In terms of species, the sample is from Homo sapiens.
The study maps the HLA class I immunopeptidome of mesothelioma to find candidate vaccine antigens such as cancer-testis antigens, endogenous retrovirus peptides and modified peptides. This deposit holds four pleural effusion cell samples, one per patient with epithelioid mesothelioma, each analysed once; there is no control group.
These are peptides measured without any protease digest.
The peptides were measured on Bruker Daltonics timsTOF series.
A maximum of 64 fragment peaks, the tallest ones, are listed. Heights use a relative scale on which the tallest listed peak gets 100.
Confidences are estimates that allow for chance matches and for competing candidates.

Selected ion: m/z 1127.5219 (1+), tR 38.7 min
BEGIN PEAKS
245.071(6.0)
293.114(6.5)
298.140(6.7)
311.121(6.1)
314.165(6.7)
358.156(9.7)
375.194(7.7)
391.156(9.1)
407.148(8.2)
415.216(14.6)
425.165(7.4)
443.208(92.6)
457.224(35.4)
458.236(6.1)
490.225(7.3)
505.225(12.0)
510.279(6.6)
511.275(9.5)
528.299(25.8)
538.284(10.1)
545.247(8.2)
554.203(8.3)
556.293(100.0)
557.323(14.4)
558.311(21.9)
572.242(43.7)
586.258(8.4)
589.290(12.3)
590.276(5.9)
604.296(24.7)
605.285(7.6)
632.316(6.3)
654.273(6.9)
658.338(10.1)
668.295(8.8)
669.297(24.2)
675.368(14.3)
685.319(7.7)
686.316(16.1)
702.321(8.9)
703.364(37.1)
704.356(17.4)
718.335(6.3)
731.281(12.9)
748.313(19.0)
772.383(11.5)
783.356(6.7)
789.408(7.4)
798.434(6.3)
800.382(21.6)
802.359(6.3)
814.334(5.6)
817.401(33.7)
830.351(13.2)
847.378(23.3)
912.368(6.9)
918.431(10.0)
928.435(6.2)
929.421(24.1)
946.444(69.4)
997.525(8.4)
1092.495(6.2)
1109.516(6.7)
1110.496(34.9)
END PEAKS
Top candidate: VVDEIFNEY (almost certain)
Modifications: none | Calculated mass: 1126.5183 Da | Precursor error: -3.2 ppm | Organism: Homo sapiens
Ion assignments:
int DE	245.071
y2-H2O	293.114
y2	311.121
b3	314.165
int DEI	358.156
int IFN	375.194
int FNE	391.156
y3-H2O	407.148
a4	415.216
y3	425.165
b4	443.208
int VDEI	457.224
int DEIF	505.225
a5	528.299
b5-H2O	538.284
y4-H2O	554.203
b5	556.293
y4	572.242
y5-NH3	668.295
a6	675.368
y5	685.319
b6	703.364
b6 13C	704.356
a7	789.408
b7-NH3	800.382
y6	814.334
b7	817.401
y7-NH3	912.368
b8-H2O	928.435
b8-NH3	929.421
b8	946.444
p-H2O	1109.516
p-NH3	1110.496